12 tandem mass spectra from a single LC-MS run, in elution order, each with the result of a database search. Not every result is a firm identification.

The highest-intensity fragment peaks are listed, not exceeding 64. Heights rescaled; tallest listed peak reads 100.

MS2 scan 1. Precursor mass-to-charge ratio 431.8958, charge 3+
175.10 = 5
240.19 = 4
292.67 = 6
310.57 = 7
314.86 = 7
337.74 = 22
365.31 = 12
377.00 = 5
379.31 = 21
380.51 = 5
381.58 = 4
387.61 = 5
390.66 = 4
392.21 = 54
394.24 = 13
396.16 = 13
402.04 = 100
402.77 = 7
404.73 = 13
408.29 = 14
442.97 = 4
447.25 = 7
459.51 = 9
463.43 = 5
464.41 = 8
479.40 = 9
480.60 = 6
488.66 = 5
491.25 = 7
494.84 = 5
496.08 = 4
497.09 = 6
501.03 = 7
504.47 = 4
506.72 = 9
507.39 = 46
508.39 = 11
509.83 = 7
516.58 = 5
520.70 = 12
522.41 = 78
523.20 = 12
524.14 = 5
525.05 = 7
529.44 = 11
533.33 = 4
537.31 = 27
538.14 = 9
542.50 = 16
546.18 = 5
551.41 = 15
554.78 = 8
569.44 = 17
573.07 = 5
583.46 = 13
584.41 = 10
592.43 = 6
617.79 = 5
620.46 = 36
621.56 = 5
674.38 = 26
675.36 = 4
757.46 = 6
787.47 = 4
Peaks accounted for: y4 at 537.31; y5 +H at 674.38; y5(2+) at 337.74; y6 +L at 787.47; y6(2+) at 394.24; y9(2+) +PGV at 520.70; y10(2+) +P at 569.44; b4 at 408.29; b5 +V at 507.39; b6 +L at 620.46; b7 +H at 757.46; b7(2+) at 379.31; b8(2+) +C(+57.02) at 459.51; b9(2+) +T at 509.83; b5+i at 508.39; y4+i at 538.14; b6+i at 621.56; y5+i at 675.36
Rank 1: RPPGVLHC(+57.02)TT(+27.99)K
Match probability: 0.65
Also possible: RPPGVLHC(+57.02)T(+27.99)TK (0.25)

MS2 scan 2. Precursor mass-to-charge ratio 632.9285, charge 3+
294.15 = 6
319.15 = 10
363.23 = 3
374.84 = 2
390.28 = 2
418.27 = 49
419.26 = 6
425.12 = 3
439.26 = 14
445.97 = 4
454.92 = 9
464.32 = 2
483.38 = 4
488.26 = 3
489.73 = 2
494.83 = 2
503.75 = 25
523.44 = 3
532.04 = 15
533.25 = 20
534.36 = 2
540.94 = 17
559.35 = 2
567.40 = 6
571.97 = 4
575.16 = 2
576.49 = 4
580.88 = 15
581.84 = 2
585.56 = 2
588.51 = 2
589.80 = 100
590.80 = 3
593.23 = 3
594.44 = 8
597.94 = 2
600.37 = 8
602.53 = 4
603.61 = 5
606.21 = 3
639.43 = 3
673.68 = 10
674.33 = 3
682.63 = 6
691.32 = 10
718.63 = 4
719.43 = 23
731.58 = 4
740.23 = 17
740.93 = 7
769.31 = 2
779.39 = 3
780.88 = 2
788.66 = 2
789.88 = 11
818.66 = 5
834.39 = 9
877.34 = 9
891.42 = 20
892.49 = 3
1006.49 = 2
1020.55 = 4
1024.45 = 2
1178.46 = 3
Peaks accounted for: y3 +GSR at 319.15; y4 +V at 418.27; y5 +D at 533.25; y7 +VS at 719.43; y8 +D at 834.39; y9 +G at 891.42; y10 +E at 1020.55; b2 +RH at 294.15; b7 at 877.34; b7(2+) at 439.26; b8 +E at 1006.49; b8(2+) at 503.75; b9(2+) +G at 532.04; b10 +D at 1178.46; b10(2+) at 589.80; b11(2+) +V at 639.43; b13(2+) +SD at 740.23; b14(2+) +V at 789.88; b3-H3PO4 at 363.23; b4-H3PO4 at 464.32; b5-H3PO4 at 593.23; b7-H3PO4 at 779.39; b7-H3PO4(2+) at 390.28; b8-H3PO4(2+) at 454.92; b9-H3PO4(2+) at 483.38; b10-H3PO4(2+) at 540.94; b12-H2O(2+) at 673.68; b14-H3PO4(2+) at 740.93; b15-H3PO4(2+) at 769.31; b10-H2O(2+) or y16(3+) at 580.88; b5 or b13-H3PO4(2+) at 691.32; y4+i at 419.26; y5+i at 534.36; y9+i at 892.49
Rank 1: RHS(+79.97)TEGEEGDVSDVGSR
Match probability: 0.85
Also possible: RHST(+79.97)EGEEGDVSDVGSR (0.15)
Chemical formula: C70H114N25O35P | Calculated monoisotopic mass: 1895.7647 Da

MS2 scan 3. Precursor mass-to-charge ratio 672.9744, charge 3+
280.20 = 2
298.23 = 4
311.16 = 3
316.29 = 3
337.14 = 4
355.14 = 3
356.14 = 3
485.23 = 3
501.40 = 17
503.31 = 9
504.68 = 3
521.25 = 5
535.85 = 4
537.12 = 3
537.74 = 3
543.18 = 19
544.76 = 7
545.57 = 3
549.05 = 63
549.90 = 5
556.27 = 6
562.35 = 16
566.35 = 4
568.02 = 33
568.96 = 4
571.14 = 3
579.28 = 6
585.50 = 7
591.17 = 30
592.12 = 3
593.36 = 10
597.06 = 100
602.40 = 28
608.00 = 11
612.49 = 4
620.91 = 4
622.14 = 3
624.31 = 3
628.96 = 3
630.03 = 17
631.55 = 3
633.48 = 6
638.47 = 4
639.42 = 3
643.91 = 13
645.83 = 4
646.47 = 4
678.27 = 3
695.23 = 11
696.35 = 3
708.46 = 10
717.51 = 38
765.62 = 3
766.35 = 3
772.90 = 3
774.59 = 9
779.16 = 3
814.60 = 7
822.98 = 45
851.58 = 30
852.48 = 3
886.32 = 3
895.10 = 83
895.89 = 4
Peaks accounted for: y5 at 503.31; y10(2+) at 501.40; y12(2+) +S(+27.99)S at 602.40; y14(2+) +ET at 717.51; y15(2+) +N at 774.59; y16(2+) +P at 822.98; y16(3+) at 549.05; y17(2+) +G at 851.58; y17(3+) at 568.02; y18(2+) +S at 895.10; y18(3+) at 597.06; y12-H2O(2+) at 593.36; y13-H2O(2+) at 643.91; y14-H2O(2+) at 708.46; b7-H2O at 695.23
Rank 1: EVSGPNETS(+27.99)SPGSEKPSGSR
Match probability: 0.30

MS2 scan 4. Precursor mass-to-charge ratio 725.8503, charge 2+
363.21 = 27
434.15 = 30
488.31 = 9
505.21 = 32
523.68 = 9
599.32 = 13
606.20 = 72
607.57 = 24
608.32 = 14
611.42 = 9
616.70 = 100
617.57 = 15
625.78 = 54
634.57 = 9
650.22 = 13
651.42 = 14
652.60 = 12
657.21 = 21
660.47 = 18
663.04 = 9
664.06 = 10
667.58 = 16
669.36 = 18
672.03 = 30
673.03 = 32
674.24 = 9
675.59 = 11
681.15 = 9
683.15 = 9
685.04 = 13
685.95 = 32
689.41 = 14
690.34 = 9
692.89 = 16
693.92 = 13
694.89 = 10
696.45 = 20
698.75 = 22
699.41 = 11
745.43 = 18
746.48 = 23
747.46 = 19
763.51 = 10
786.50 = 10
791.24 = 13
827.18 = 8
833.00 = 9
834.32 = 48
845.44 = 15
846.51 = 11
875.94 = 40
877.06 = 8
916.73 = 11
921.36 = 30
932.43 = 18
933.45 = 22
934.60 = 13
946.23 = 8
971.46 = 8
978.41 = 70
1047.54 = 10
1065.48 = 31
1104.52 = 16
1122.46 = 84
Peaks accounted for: y3 +GMR at 363.21; y4 +A at 434.15; y5 +A at 505.21; y6 +T at 606.20; y8 +S(+27.99)I at 834.32; y9 +S at 921.36; y10 +G at 978.41; y11 +S at 1065.48; y12 +G at 1122.46; y13(2+) +Q at 625.78; y14(2+) +S at 669.36; b9 at 845.44; b7-H2O at 599.32
Rank 1: LSQGSGSS(+27.99)ITAAGMR
Match probability: 0.65

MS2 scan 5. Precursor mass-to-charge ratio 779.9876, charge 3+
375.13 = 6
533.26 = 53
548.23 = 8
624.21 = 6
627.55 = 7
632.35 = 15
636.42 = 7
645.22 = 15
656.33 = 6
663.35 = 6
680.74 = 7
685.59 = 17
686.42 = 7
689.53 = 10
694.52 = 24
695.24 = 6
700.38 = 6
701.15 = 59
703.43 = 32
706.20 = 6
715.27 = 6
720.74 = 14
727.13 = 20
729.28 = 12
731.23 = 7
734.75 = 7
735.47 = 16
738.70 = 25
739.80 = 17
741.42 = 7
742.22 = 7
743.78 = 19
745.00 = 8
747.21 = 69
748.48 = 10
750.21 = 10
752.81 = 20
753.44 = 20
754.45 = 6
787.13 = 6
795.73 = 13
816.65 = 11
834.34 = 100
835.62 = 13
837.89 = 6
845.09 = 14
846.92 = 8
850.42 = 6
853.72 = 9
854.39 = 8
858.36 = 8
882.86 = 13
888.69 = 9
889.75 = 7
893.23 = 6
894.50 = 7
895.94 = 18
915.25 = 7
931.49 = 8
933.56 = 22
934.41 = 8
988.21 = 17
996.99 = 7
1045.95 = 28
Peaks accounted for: y3 +ISR at 375.13; y5 +SA at 533.26; y6 +V at 632.35; y17(2+) at 895.94; y18(2+) +A at 931.49; y20(2+) +DN at 1045.95; b5 at 548.23; b7 +SA at 706.20; b13(2+) at 703.43; b16(2+) +VSD at 853.72; y17-H3PO4(2+) at 846.92; y20-H3PO4(2+) at 996.99; b17-H3PO4(2+) at 854.39; b14-H2O(2+) or y14-H2O(2+) at 743.78; y14(2+) or b14(2+) at 752.81; b8 or y8 at 834.34; y9 or b19-H3PO4(2+) at 933.56
Rank 1: SC(+57.02)DNASAKSS(+79.97)DSDVSDVSAISR
Match probability: 0.35
Also possible: SC(+57.02)DNAS(+79.97)AKSSDSDVSDVSAISR (0.25); SC(+57.02)DNASAKS(+79.97)SDSDVSDVSAISR (0.20); SC(+57.02)DNASAKSSDS(+79.97)DVSDVSAISR (0.15)

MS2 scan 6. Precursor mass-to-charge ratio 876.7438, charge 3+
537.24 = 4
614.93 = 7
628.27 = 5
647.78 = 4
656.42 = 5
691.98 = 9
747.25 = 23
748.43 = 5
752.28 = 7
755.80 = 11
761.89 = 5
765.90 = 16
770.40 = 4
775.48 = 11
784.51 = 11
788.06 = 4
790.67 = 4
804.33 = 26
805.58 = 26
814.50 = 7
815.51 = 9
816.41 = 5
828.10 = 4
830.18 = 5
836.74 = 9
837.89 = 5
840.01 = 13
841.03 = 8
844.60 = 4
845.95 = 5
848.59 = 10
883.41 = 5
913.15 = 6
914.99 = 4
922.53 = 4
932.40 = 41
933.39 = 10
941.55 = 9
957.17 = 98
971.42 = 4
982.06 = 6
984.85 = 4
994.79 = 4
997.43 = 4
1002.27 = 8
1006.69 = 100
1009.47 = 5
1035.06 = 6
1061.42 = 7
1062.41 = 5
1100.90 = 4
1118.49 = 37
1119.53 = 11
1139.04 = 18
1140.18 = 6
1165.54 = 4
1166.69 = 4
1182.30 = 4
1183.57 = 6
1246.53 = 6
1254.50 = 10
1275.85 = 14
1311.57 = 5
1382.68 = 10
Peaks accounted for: y5 at 537.24; y8 +GPL at 804.33; y10 +AG at 932.40; y11 +E at 1061.42; y12 +G at 1118.49; y13 +Q at 1246.53; b6 at 770.40; b7 +L at 883.41; b9 +GG at 997.43; b11 +GE at 1183.57; b12 +A at 1254.50; b13 +G at 1311.57; b13(2+) at 656.42; b14 +A at 1382.68; b14(2+) at 691.98; b15(2+) +Q at 755.80; b16(2+) +G at 784.51; b17(2+) +E at 848.59; b20(2+) +AGG at 941.55; b6-H2O at 752.28; b11-H2O at 1165.54; b16-H2O(2+) at 775.48; b17-H2O(2+) at 840.01; y10+i at 933.39; y11+i at 1062.41; y12+i at 1119.53
Rank 1: ELENHFLGGGEAGAQGEAGGPLSSTS(+27.99)K
Match probability: 0.25
Also possible: ELENHFLGGGEAGAQGEAGGPLS(+27.99)STSK (0.25); ELENHFLGGGEAGAQGEAGGPLSS(+27.99)TSK (0.25); ELENHFLGGGEAGAQGEAGGPLSST(+27.99)SK (0.15)

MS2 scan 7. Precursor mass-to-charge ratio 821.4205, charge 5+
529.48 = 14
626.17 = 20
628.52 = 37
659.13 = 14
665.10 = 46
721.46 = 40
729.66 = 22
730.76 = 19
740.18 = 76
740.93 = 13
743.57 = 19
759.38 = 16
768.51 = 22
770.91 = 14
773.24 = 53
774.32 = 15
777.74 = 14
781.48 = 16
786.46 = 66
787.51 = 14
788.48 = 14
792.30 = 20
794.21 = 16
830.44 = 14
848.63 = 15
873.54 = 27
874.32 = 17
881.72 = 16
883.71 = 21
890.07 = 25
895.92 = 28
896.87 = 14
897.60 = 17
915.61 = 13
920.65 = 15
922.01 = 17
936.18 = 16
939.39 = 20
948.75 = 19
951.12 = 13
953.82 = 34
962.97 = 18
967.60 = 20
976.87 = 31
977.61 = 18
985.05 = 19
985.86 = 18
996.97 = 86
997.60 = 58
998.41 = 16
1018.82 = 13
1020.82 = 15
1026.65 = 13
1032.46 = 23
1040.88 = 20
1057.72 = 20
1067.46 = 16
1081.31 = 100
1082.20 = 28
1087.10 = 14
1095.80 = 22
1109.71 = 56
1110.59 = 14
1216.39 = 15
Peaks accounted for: y5 at 529.48; y6 +V at 628.52; y7 +T at 729.66; y8 +G at 786.46; y9 +E at 915.61; y29(3+) at 997.60; b12(2+) at 626.17; b18(2+) at 939.39; b20(2+) +QQ at 1067.46; b24(2+) at 1216.39; b28(3+) at 953.82; y8-H2O at 768.51; y10-H2O at 1026.65; b9-H2O at 967.60; b8-NH3 or y9-H2O at 897.60; b21(2+) or b11-H2O at 1095.80; y8+i at 787.51
Rank 1: VTTLEEQLAGAHQQVSALQQGAGIRDGVAEEEGTVDLGPK via the M+1 peak
Match probability: 0.85
Chemical formula: C173H285N51O64 | Calculated monoisotopic mass: 4101.0614 Da | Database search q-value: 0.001 | Taxon: Mus musculus

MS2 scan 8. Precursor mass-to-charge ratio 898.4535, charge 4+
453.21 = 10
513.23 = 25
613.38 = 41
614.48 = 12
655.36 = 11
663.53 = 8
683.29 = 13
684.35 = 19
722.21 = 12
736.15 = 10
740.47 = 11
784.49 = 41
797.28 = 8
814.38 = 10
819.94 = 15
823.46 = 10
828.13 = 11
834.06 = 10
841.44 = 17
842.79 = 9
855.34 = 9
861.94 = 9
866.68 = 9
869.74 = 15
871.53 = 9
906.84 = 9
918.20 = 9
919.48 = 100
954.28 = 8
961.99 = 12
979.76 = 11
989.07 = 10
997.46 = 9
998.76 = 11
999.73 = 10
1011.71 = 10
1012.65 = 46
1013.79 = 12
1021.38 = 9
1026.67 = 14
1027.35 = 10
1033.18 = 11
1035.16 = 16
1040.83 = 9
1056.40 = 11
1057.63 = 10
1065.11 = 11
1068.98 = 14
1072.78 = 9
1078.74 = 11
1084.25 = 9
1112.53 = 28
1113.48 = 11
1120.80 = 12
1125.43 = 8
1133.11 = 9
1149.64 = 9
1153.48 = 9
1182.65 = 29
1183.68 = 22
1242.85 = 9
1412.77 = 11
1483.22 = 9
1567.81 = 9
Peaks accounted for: y5 at 513.23; y7 +GL at 683.29; y12 at 1182.65; y18(2+) at 919.48; y18(3+) at 613.38; y19(2+) +W at 1012.65; y20(2+) +L at 1068.98; y21(2+) +Q at 1133.11; y27(3+) at 989.07; b8 at 740.47; b9 +T at 841.44; b15 at 1567.81; b15(2+) at 784.49; b19(2+) at 1027.35; b9-H2O at 823.46; b28(2+) or y27(2+) at 1483.22; y12+i at 1183.68
Rank 1: TAGAQVVLTDQELQLWPSDLDKPSAS(+27.99)EGLPPGSR
Match probability: 0.20
Also possible: TAGAQVVLTDQELQLWPSDLDKPS(+27.99)ASEGLPPGSR (0.10); TAGAQVVLTDQELQLWPS(+27.99)DLDKPSASEGLPPGSR (0.05)

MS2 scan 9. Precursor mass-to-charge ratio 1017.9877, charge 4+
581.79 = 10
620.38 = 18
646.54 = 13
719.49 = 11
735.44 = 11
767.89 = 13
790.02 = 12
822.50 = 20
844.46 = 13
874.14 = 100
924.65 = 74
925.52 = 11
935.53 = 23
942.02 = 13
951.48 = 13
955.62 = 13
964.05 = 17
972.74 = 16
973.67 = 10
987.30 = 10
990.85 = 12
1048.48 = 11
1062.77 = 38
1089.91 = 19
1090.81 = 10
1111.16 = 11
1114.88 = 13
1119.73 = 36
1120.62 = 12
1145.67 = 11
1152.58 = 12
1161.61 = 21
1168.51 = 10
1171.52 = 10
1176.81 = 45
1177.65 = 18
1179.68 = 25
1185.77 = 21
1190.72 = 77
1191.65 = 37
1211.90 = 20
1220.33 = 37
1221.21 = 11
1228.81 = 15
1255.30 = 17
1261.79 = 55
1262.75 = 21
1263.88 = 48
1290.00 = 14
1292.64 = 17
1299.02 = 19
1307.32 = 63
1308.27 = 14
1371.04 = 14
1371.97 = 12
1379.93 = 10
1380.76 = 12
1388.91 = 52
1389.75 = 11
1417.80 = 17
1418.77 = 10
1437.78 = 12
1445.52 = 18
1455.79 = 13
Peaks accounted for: y5 at 620.38; y6 +D at 735.44; y7 +S at 822.50; y8 +L at 935.53; y10 +HI at 1185.77; y15(2+) at 874.14; y16(2+) +T at 924.65; y18(2+) +LY at 1062.77; y19(2+) +N at 1119.73; y20(2+) +N at 1176.81; y21(2+) +S at 1220.33; y22(2+) +S at 1263.88; y23(2+) +S at 1307.32; y24(2+) +Y at 1388.91; y25(2+) +L at 1445.52; y34(3+) at 1261.79; b11 at 1179.68; b12 +L at 1292.64; b13 +Y at 1455.79; b21-H2O(2+) at 1152.58; b18-H2O(2+) or y25(3+) at 964.05; b21(2+) or b11-H2O at 1161.61
Rank 1: ERSDFGGSNTQLYSSSNNLYTPDYSVHILSDVQFVK via the M+1 peak
Match probability: 0.98
Chemical formula: C179H267N47O62 | Calculated monoisotopic mass: 4066.9185 Da | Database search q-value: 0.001 | Taxon: Mus musculus

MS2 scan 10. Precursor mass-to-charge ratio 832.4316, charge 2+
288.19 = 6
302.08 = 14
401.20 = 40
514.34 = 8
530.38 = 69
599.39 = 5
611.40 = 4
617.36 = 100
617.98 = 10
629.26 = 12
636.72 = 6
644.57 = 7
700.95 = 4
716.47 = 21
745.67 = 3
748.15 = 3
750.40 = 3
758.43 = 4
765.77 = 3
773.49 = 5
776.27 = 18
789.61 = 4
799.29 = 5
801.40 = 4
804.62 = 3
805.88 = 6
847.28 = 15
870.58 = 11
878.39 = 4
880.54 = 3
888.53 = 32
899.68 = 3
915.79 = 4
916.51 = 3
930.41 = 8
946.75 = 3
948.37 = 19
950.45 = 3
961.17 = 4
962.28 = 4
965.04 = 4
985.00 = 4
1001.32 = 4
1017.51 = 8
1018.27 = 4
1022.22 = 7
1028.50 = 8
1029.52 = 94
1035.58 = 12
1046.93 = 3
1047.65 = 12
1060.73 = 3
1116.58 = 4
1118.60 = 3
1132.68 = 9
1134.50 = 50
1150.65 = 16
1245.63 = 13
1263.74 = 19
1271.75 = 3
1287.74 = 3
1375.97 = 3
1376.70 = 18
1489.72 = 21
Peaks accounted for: y2 +LR at 288.19; y4 +EI at 530.38; y5 +S at 617.36; y6 +V at 716.47; y8 +AT at 888.53; y9 +F at 1035.58; y10 +D at 1150.65; y11 +L at 1263.74; b3 +(+27.99)-SDA at 302.08; b5 +VL at 514.34; b6 +D at 629.26; b7 +F at 776.27; b8 +A at 847.28; b9 +T at 948.37; b10 +V at 1047.65; b11 +S at 1134.50; b13 +EI at 1376.70; b14 +L at 1489.72; y5-H2O at 599.39; y8-H2O at 870.58; y9-H2O at 1017.51; y10-H2O at 1132.68; b6-H2O at 611.40; b7-H2O at 758.43; b9-H2O at 930.41; b10-H2O at 1029.52; b11-H2O at 1116.58; b4 or y3 at 401.20; b12-H2O or y11-H2O at 1245.63
Rank 1: (+27.99)-SDAVLDFATVSEILR
Match probability: 0.80
Also possible: S(+27.99)DAVLDFATVSEILR (0.10)

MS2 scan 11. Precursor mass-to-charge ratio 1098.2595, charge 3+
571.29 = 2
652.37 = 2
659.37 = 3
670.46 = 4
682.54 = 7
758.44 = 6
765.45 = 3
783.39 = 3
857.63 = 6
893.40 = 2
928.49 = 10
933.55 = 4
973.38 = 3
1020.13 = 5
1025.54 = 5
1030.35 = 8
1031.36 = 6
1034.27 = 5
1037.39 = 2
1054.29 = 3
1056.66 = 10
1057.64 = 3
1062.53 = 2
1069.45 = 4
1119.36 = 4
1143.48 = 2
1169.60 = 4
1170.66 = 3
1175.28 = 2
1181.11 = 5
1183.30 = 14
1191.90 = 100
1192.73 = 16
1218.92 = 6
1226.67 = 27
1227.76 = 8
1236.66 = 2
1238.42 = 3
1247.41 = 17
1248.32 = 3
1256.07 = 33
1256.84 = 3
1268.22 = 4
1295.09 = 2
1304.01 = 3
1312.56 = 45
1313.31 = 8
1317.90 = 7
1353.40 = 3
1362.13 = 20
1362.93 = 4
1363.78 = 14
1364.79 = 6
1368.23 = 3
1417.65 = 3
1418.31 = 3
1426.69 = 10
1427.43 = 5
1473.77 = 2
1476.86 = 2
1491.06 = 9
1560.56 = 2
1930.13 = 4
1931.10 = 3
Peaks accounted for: -
Rank 1: no confident match

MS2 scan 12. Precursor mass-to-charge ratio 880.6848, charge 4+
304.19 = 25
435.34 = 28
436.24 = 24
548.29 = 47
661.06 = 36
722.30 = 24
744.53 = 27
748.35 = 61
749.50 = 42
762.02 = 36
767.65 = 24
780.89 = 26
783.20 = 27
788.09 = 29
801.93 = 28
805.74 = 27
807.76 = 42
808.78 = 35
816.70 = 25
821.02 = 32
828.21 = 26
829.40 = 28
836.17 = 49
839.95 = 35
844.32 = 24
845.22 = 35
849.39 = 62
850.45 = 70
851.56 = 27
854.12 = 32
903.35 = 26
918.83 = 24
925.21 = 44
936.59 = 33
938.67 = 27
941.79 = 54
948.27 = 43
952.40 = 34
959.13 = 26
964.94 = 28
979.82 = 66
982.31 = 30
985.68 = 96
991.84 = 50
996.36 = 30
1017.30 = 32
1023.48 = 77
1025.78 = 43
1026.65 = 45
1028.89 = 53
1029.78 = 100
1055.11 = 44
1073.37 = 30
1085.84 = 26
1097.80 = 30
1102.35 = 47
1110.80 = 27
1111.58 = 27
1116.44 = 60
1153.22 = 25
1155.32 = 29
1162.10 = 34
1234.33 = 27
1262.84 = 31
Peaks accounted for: y2 +ER at 304.19; y3 +M at 435.34; y4 +L at 548.29; y6 +SL at 748.35; y7 +T at 849.39; y8 +F at 996.36; y22(3+) at 783.20; b15(2+) at 839.95; b17(2+) +HS at 952.40; b18(2+) +F at 1025.78; b20(3+) +GG at 722.30
Rank 1: KLADQC(+57.02)TGLQGFLVFHSFGGGTGSGFTSLLMER via the M+1 peak
Match probability: 0.55
Also possible: KLADQC(+57.02)TGLQ(+0.98)GFLVFHSFGGGTGSGFTSLLMER (0.15); KLADQ(+0.98)C(+57.02)TGLQGFLVFHSFGGGTGSGFTSLLMER (0.15)

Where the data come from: Species listed for the study: Mus musculus and Rattus norvegicus. Protease for the digest: trypsin. The fragments were produced by CID. MS2 resolution: low (0.5 m/z tolerance).